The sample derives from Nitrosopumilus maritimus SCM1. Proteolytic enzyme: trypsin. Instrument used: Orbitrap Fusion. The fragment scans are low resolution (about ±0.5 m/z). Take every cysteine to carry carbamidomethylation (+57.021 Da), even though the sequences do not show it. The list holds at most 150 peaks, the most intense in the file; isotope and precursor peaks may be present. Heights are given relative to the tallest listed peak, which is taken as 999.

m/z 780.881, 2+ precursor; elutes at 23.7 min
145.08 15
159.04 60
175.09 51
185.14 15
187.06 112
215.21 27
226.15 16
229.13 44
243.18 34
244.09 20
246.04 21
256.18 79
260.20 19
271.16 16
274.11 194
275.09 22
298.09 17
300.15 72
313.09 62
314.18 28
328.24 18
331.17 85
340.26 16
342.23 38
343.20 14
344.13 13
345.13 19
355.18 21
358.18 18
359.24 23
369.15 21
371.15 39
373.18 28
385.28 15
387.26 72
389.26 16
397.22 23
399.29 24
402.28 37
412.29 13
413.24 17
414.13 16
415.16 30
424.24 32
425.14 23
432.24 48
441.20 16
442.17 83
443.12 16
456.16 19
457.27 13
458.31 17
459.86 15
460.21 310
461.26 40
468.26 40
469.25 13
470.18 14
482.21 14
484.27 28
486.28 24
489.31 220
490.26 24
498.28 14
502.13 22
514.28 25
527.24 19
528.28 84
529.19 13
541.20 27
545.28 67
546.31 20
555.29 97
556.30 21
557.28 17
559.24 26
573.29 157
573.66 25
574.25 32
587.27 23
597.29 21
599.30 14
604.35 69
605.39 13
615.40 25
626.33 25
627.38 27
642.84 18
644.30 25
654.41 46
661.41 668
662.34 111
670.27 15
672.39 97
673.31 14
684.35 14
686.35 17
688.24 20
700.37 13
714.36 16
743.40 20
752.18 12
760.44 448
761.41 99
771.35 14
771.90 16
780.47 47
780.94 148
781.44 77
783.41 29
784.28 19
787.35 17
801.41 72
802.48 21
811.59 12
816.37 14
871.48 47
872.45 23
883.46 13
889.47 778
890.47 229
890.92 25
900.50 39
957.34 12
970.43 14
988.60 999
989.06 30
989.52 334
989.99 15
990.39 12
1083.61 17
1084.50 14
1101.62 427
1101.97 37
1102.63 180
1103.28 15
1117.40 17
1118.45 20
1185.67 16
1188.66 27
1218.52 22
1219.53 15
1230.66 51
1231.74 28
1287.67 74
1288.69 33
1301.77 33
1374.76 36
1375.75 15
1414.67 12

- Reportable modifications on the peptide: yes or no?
  No, none to report.

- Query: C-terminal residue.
  Arginine, symbol R.

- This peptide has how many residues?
  Length: 16 residues.

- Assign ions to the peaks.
  175.09 y1 | 402.28 y4 | 489.31 y5 | 604.35 y6 | 661.41 y7 | 760.44 y8 | 889.47 y9 | 988.60 y10 | 1101.62 y11 | 1374.76 y14 | 187.06 b2 | 274.11 b3 | 460.21 b5 | 573.29 b6 | 672.39 b7 | 801.41 b8 | 900.50 b9 | 587.27 y6-NH3 | 743.40 y8-NH3 | 871.48 y9-H2O | 442.17 b5-H2O | 555.29 b6-H2O | 654.41 b7-H2O | 783.41 b8-H2O | 159.04 a2 | 432.24 a5 | 545.28 a6 | 331.17 b4 or y3 | 443.12 b5-H2O iso1 | 461.26 b5 iso1 | 490.26 y5 iso1 | 605.39 y6 iso1 | 662.34 y7 iso1 | 673.31 b7 iso1 | 761.41 y8 iso1 | 802.48 b8 iso1 | 890.47 y9 iso1 | 1375.75 y14 iso1

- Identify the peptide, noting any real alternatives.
  DASGEIVEVGDSAGVR, probable; DASGEIVEVGDSGAVR, unlikely
The peaks leave doubt about the order of one residue pair.

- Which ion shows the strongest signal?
  m/z 988.60 = y10; the last 10 residues (VEVGDSAGVR), charge 1+.